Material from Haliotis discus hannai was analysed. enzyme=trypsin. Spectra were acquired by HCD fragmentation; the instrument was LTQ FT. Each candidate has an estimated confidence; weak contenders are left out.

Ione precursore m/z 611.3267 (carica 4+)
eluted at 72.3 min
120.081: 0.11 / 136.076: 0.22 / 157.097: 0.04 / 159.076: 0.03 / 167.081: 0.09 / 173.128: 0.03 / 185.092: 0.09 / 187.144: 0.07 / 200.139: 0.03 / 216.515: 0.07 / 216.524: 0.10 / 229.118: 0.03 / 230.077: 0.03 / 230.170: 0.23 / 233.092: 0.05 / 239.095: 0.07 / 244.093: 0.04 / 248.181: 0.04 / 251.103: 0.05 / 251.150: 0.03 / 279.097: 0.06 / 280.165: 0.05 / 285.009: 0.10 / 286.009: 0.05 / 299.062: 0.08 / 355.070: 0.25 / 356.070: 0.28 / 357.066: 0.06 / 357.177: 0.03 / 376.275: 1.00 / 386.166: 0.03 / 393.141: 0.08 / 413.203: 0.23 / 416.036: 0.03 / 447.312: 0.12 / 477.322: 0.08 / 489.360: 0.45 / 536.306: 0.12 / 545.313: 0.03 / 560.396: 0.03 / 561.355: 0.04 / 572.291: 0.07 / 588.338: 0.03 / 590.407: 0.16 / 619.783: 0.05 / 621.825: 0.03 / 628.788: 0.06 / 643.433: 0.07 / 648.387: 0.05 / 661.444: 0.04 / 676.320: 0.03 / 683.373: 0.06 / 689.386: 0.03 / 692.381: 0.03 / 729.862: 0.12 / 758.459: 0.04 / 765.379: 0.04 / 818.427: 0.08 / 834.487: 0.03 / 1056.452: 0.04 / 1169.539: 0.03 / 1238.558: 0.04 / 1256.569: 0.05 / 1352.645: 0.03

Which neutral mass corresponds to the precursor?
The expression (m/z − 1.00728) × 4 evaluates to 2441.278 Da.

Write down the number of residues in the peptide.
The peptide is 19 residues long.

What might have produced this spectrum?
#1 YDNLEFHHLSIPSLDATLK(tmt) (confidence 99%)

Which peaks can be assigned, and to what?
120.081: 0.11 [imm F] / 136.076: 0.22 [imm Y] / 157.097: 0.04 [int PS-CO] / 159.076: 0.03 [n/a] / 167.081: 0.09 [int PS-H2O] / 173.128: 0.03 [n/a] / 185.092: 0.09 [int PS] / 187.144: 0.07 [n/a] / 200.139: 0.03 [n/a] / 216.515: 0.07 [n/a] / 216.524: 0.10 [n/a] / 229.118: 0.03 [int LD] / 230.077: 0.03 [int DN] / 230.170: 0.23 [tag ion] / 233.092: 0.05 [n/a] / 239.095: 0.07 [n/a] / 244.093: 0.04 [n/a] / 248.181: 0.04 [n/a] / 251.103: 0.05 [a2+] / 251.150: 0.03 [int HL] / 279.097: 0.06 [b2+] / 280.165: 0.05 [n/a] / 285.009: 0.10 [n/a] / 286.009: 0.05 [n/a] / 299.062: 0.08 [n/a] / 355.070: 0.25 [n/a] / 356.070: 0.28 [n/a] / 357.066: 0.06 [n/a] / 357.177: 0.03 [int NLE] / 376.275: 1.00 [y1+] / 386.166: 0.03 [n/a] / 393.141: 0.08 [b3+] / 413.203: 0.23 [int PSLD] / 416.036: 0.03 [n/a] / 447.312: 0.12 [n/a] / 477.322: 0.08 [n/a] / 489.360: 0.45 [y2+] / 536.306: 0.12 [n/a] / 545.313: 0.03 [n/a] / 560.396: 0.03 [n/a] / 561.355: 0.04 [n/a] / 572.291: 0.07 [n/a] / 588.338: 0.03 [n/a] / 590.407: 0.16 [y3+] / 619.783: 0.05 [b10-H2O++] / 621.825: 0.03 [n/a] / 628.788: 0.06 [b10++] / 643.433: 0.07 [y4-H2O+] / 648.387: 0.05 [n/a] / 661.444: 0.04 [y4+] / 676.320: 0.03 [b11-H2O++] / 683.373: 0.06 [n/a] / 689.386: 0.03 [n/a] / 692.381: 0.03 [n/a] / 729.862: 0.12 [n/a] / 758.459: 0.04 [y5-H2O+] / 765.379: 0.04 [n/a] / 818.427: 0.08 [n/a] / 834.487: 0.03 [n/a] / 1056.452: 0.04 [b8+] / 1169.539: 0.03 [b9+] / 1238.558: 0.04 [b10-H2O+] / 1256.569: 0.05 [b10+] / 1352.645: 0.03 [n/a]

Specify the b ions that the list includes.
b2, b3, b8, b9 and b10.

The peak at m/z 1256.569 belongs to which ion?
The ion at m/z 1256.569 is b10+, corresponding to the first 10 residues (YDNLEFHHLS), charge 1+.